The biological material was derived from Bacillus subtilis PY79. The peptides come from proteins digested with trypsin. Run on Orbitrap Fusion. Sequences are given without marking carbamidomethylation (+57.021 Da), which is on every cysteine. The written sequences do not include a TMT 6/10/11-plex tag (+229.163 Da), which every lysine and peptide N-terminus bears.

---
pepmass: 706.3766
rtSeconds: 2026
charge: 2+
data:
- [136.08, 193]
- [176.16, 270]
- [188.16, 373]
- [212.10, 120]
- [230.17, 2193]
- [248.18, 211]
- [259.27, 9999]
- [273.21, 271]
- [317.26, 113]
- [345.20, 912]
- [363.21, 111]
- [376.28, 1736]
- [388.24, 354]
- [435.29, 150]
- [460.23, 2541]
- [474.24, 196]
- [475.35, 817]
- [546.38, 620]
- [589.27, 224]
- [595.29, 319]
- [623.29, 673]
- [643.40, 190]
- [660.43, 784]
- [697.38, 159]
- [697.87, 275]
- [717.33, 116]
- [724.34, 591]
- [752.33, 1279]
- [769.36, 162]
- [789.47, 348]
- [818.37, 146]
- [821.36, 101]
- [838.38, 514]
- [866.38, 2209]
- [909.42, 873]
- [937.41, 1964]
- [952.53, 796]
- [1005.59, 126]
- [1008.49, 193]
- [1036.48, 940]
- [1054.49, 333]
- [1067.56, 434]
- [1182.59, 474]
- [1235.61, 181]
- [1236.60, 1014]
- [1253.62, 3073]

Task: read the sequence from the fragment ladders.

The precursor, m/z 706.3766 with charge state 2+, has neutral mass 1410.739 Da.

y series, C-terminal residue first, counted from water plus a proton (19.018):
y1 376.28: +357.26 = K(+229.16)
y2 475.35: +99.07 = V
y3 546.38: +71.03 = A
y4 660.43: +114.05 = N
y5 789.47: +129.04 = E
y6 952.53: +163.06 = Y
y7 1067.56: +115.03 = D
Delta (MH+ - last y): 344.19 = D with the terminal +229.16

The b-ion series, read from the N-terminus, with a start of 1.007 (one proton):
b1 345.20: +344.19 = D with the terminal +229.16
b2 460.23: +115.03 = D
b3 623.29: +163.06 = Y
b4 752.33: +129.04 = E
b5 866.38: +114.05 = N
b6 937.41: +71.03 = A
b7 1036.48: +99.07 = V
Step from the last b ion to MH+ less water: 357.26 = K(+229.16)

The peptide in the match is DDYENAVK, at 1410.740 Da by calculation.

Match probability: 0.99
Assigned peaks: 376.28 -> y1; 475.35 -> y2; 546.38 -> y3; 660.43 -> y4; 789.47 -> y5; 952.53 -> y6; 1067.56 -> y7; 345.20 -> b1; 460.23 -> b2; 623.29 -> b3; 752.33 -> b4; 866.38 -> b5; 937.41 -> b6; 1036.48 -> b7; 643.40 -> y4-NH3; 595.29 -> a3; 724.34 -> a4; 838.38 -> a5; 909.42 -> a6; 1008.49 -> a7; 697.38 -> precursor-H2O²⁺; 697.87 -> precursor-NH3²⁺; 136.08 -> Y immonium; 230.17 -> whole tag